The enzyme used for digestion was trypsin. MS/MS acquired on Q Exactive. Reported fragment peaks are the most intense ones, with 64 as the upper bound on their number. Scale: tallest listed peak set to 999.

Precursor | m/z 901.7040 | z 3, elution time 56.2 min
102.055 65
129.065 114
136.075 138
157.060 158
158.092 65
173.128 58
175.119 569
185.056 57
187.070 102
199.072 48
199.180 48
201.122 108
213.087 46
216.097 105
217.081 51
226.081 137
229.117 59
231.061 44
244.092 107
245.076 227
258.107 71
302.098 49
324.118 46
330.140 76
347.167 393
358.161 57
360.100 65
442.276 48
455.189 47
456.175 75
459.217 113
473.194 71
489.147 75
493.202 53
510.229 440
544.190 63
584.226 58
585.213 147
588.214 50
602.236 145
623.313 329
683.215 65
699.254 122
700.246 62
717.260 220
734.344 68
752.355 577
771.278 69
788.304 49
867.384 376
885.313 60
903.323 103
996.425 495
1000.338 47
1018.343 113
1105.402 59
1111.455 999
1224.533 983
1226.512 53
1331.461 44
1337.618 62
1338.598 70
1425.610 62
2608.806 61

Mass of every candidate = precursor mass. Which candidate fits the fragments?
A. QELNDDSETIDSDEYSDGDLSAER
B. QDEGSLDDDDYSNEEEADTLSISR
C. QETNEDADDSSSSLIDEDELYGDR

The answer is C. Matched b and y ions by option: 2 for A, 2 for B and 18 for C.

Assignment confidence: very strong, 99%
Peak labels: 102.06 = E immonium | 136.08 = Y immonium | 158.09 = y(1)-NH3 | 173.13 = internal SL-CO | 175.12 = y(1) | 187.07 = internal DA | 201.12 = internal SL | 216.10 = internal TN | 217.08 = internal ED-CO | 226.08 = internal NE-H2O | 229.12 = internal ID | 231.06 = internal DD | 244.09 = internal NE | 245.08 = internal ED | 258.11 = b(2) | 302.10 = internal DAD | 330.14 = y(3)-NH3 | 347.17 = y(3) | 358.16 = internal IDE | 360.10 = internal DED | 455.19 = b(4)-H2O | 456.18 = b(4)-NH3 | 473.19 = b(4) | 489.15 = internal DEDE | 493.20 = y(4)-NH3 | 510.23 = y(4) | 584.23 = b(5)-H2O | 585.21 = b(5)-NH3 | 602.24 = b(5) | 623.31 = y(5) | 699.25 = b(6)-H2O | 700.25 = b(6)-NH3 | 717.26 = b(6) | 734.34 = y(6)-H2O | 752.36 = y(6) | 771.28 = b(7)-NH3 | 788.30 = b(7) | 867.38 = y(7) | 885.31 = b(8)-H2O | 903.32 = b(8) | 996.43 = y(8) | 1000.34 = b(9)-H2O | 1018.34 = b(9) | 1105.40 = b(10) | 1111.46 = y(9) | 1224.53 = y(10) | 1337.62 = y(11)